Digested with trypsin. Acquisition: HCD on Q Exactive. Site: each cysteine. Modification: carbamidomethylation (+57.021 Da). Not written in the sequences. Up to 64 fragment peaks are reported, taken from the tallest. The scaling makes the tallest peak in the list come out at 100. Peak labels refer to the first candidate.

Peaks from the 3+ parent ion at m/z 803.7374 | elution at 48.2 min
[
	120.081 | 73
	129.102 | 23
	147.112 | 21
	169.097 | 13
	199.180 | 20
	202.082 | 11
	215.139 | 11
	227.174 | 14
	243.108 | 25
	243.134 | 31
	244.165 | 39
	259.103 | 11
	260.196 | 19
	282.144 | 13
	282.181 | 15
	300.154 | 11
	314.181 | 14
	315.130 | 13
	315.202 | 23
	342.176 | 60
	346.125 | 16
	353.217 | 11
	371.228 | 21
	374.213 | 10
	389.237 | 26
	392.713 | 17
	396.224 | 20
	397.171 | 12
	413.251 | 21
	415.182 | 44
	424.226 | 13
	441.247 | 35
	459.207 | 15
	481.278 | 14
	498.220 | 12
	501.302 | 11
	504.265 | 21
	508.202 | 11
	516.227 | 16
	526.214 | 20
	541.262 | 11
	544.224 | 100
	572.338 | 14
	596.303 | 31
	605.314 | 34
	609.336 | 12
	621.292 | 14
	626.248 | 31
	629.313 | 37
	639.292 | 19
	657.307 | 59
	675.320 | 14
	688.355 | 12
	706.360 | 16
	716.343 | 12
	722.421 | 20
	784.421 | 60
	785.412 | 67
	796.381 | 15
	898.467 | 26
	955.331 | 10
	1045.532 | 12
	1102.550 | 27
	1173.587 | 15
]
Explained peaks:
Imm-F 120.08
y8 784.42
b4 342.18
y2 244.17
b5 441.25
int. PALAQD 596.30
y11 1102.55
y9 898.47
int. GGQ 243.11
y3 315.20
a2 129.10
a5 413.25
y1 147.11
b8 722.42
int. QVPA 396.22
y8++ 392.71
int. PAL 282.18
y12 1173.59
y6 572.34
a4 314.18
int. PALAQ 481.28
int. AQD 315.13
y10 1045.53
b7 609.34
y5 501.30
int. PDASVA 541.26
int. PALA 353.22
Top hit: VGGQVPALAQDAEAGFNPDASVAPK
Match confidence: near certain
Modified residues: none | Chemical formula: C105H165N29O36 | Theoretical neutral mass: 2408.1972 Da | Mass error: -2.8 ppm | Explained intensity: 44% | Cleavages seen: 14 of 24 | Neutral mass: 2408.190 Da | Residues the ladder does not order: V1-Q4, P6-A7, A9-E13, P18-D19, S21-V22